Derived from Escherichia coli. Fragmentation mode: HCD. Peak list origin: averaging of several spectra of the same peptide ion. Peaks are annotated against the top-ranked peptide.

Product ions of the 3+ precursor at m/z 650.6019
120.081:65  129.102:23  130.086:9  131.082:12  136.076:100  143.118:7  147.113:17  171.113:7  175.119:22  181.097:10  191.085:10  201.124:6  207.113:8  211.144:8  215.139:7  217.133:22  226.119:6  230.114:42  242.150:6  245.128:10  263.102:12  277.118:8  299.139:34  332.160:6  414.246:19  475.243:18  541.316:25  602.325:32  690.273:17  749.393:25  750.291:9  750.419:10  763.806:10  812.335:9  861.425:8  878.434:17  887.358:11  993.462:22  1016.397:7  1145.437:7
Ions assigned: [(136.076, "immonium Y"), (120.081, "immonium F"), (299.139, "a_2"), (217.133, "internal-PF-CO"), (175.119, "y_1"), (475.243, "y_3"), (690.273, "y_10 2+"), (887.358, "y_6"), (245.128, "internal-PF"), (763.806, "y_11 2+"), (812.335, "y_12 2+"), (750.291, "y_5"), (277.118, "internal-FE"), (1016.397, "y_7"), (1145.437, "y_8"), (332.160, "internal-PFS")]
Ranking:
1. YYPFSFEEHC[Carbamidomethyl]DHYR (99%)
Share of listed intensity explained: 50% | Bonds covered: 9 of 13 | Protein: N-acetylneuraminate lyase (nanA, P0A6L4) | Protein's organism: Escherichia coli